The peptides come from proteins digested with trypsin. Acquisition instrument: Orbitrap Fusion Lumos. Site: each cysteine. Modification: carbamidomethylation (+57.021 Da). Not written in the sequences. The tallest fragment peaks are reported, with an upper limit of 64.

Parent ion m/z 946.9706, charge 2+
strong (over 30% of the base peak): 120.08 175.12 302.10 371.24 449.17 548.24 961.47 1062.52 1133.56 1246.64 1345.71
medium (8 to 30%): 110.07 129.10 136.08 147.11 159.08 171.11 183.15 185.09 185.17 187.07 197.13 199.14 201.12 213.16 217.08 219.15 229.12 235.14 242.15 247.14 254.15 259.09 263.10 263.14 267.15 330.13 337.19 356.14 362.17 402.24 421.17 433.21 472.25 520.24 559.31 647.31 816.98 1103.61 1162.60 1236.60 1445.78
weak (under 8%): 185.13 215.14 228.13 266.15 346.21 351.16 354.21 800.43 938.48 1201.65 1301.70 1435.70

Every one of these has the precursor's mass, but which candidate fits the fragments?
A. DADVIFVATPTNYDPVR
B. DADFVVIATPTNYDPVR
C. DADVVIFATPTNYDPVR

Candidate B, DADFVVIATPTNYDPVR.

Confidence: 99%
Ion assignments:
  120.08 imm F
  136.08 imm Y
  159.08 a2
  175.12 y1
  185.13 internal-IA
  185.17 internal-VI-CO
  187.07 b2
  197.13 internal-PV
  199.14 internal-VV
  213.16 internal-VI
  219.15 internal-FV-CO
  247.14 internal-FV
  263.10 internal-DF
  302.10 b3
  346.21 internal-FVV
  354.21 y3-NH3
  362.17 internal-DFV
  371.24 y3
  421.17 a4
  433.21 internal-ADFV
  449.17 b4
  520.24 a5
  548.24 b5
  647.31 b6
  961.47 y8
  1062.52 y9
  1133.56 y10
  1246.64 y11
  1345.71 y12